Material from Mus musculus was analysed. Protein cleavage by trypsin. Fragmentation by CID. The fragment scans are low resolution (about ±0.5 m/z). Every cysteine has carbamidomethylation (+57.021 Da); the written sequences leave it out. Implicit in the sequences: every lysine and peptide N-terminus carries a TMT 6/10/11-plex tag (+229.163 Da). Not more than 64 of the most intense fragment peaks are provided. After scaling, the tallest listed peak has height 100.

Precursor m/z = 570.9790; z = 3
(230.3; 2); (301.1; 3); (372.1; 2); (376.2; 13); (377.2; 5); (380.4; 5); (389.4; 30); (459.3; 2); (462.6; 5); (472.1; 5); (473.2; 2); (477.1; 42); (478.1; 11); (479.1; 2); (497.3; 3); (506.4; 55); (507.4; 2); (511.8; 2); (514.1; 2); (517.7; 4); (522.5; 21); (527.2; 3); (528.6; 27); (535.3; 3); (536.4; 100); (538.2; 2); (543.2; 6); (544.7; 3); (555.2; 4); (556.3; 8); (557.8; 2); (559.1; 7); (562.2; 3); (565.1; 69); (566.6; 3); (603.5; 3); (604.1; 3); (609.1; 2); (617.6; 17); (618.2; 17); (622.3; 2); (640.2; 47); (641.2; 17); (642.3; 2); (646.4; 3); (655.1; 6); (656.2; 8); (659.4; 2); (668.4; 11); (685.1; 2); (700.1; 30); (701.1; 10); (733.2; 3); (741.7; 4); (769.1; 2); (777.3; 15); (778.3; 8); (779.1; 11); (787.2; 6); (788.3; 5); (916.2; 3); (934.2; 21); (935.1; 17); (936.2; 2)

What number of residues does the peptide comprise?
11 residues in total.

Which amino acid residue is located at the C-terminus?
K, lysine.

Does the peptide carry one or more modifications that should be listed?
None to report.

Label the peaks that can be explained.
372.1 a2 | 376.2 y1 | 389.4 y4 2+ | 462.6 y5 2+ | 477.1 y2 | 478.1 y2 iso1 | 506.4 y6 2+ | 514.1 b3 | 536.4 b8 2+ | 565.1 p-H2O 3+ | 617.6 b9 2+ | 640.2 y3 | 641.2 y3 iso1 | 656.2 y9 2+ | 668.4 b10 2+ | 700.1 b5 | 701.1 b5 iso1 | 777.3 y4 | 778.3 y4 iso1 | 787.2 b6 | 934.2 b7

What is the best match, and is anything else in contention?
* LGNADSFHYTK 99%

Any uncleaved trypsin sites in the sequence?
The peptide contains none.

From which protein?
Unconventional myosin-Va (Myo5a, Q99104), residues 279 to 289.

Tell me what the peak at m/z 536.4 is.
The ion at m/z 536.4 is b8 2+, corresponding to the first 8 residues (LGNADSFH), charge 2+.

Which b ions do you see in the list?
b3, b5, b6, b7, b8, b9 and b10.